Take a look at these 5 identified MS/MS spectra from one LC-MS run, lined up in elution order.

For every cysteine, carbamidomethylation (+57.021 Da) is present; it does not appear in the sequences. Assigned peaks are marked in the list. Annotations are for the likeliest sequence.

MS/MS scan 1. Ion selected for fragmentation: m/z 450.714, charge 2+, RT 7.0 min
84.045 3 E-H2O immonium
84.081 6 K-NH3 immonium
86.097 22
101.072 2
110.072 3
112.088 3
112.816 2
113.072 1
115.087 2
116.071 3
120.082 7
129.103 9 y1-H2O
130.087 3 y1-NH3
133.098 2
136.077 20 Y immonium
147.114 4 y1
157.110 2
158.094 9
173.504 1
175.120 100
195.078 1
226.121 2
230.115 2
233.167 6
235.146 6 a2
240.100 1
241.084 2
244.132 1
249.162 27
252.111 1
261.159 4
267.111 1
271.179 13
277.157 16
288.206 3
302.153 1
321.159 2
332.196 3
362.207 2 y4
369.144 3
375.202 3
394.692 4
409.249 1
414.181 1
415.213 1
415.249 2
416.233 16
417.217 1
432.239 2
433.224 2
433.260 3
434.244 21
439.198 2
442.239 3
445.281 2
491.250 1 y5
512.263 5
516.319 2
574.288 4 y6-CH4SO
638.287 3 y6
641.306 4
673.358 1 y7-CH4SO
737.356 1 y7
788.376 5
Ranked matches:
1. YVM(ox)ESGAK [90%]
Modifications: oxidation on M3 | Protein: Small ribosomal subunit protein uS3 (RPS3, P05750) | Protein positions: 125-132

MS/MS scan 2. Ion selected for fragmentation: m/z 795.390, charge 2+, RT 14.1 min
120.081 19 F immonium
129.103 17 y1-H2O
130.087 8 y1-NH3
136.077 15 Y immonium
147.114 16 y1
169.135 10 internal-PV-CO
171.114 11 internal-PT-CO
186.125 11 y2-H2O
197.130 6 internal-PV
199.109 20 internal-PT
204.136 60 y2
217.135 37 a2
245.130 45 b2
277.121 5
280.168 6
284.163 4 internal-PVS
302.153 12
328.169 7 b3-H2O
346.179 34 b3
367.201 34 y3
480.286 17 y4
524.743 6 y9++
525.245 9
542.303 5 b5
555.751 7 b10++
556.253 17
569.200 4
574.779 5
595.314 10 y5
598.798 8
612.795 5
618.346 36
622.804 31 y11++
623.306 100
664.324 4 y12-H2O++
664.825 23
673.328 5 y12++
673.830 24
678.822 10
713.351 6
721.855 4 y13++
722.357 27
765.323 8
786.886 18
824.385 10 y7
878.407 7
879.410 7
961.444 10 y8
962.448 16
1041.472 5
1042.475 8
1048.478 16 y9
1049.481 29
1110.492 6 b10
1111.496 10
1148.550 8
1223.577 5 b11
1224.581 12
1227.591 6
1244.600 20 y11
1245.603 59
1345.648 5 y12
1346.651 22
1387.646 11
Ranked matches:
1. FPTPVSHNDDLYGK [99%]
Modifications: none | Protein: Large ribosomal subunit protein uL1A (RPL1A, P0CX43) | Protein positions: 134-147

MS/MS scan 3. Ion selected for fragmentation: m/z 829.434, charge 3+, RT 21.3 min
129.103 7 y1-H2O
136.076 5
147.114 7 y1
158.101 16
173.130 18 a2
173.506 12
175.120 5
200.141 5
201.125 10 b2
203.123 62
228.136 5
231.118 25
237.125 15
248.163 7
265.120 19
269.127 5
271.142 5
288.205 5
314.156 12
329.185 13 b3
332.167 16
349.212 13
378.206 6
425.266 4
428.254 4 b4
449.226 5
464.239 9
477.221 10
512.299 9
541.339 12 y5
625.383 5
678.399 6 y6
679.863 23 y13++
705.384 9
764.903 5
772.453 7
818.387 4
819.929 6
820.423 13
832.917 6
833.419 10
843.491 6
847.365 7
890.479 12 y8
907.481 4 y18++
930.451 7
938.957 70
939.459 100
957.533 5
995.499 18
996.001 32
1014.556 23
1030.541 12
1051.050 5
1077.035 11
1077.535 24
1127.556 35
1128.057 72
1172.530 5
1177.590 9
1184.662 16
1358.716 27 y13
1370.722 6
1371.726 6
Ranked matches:
1. TVQVNMGELGVPNGSLPDHPPTVK [90%]
Modifications: none | Protein: Medium-chain fatty acid ethyl ester synthase/esterase 2 (EHT1, P38295) | Protein positions: 306-329
Likely interfering peptide: MVTYLPDEDRYAPIDQIDTTK/3 at m/z 828.74, with 231.118: b2, 248.163: y2, 332.167: b3, 349.212: y3, 464.239: y4, 705.384: y6

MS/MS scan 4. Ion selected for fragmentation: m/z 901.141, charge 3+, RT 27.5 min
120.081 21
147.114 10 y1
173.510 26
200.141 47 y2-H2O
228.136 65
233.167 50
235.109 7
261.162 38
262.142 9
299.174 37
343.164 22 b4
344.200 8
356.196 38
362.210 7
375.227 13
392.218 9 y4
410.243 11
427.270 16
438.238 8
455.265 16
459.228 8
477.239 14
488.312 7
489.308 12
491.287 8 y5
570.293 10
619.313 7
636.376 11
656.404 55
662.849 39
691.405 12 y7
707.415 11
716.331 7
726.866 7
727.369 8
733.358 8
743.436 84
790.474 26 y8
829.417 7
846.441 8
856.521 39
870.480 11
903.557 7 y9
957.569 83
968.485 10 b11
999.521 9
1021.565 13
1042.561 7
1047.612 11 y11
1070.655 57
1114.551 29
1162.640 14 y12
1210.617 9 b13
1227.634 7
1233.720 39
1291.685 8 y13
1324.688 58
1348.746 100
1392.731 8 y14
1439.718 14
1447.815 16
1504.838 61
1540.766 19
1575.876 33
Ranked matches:
1. VDGAVGNLGNAIEVTEDGSIVTVVSSAK [90%]
Modifications: none | Protein: Large ribosomal subunit protein eL22B (RPL22B, P56628) | Protein positions: 43-70

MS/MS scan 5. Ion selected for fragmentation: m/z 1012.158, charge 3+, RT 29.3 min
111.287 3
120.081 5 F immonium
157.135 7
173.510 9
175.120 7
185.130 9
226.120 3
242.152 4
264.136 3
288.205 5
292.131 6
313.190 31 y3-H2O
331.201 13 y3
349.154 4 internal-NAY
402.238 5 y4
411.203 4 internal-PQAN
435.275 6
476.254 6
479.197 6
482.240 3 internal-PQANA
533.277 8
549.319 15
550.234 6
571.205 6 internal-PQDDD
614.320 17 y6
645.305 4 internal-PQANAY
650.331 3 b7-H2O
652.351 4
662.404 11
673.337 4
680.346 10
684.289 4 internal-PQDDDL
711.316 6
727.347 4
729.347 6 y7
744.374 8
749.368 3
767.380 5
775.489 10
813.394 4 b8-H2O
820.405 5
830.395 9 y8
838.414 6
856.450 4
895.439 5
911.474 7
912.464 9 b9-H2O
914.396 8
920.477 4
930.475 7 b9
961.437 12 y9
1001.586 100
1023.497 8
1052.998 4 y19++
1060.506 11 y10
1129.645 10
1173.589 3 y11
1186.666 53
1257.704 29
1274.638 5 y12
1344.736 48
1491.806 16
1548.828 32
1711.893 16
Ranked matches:
1. SVPQANAYVPQDDDLFTLVMTDPDAPSK [90%]
Modifications: none | Protein: Carboxypeptidase Y inhibitor (TFS1, P14306) | Protein positions: 74-101

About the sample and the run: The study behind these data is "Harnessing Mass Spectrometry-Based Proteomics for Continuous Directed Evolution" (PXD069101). Species sampled: Saccharomyces cerevisiae. The sample: method: nano C18 LC, Orbitrap Fusion DDA, label-free. Protein digestion was performed with trypsin. Fragmentation used: HCD.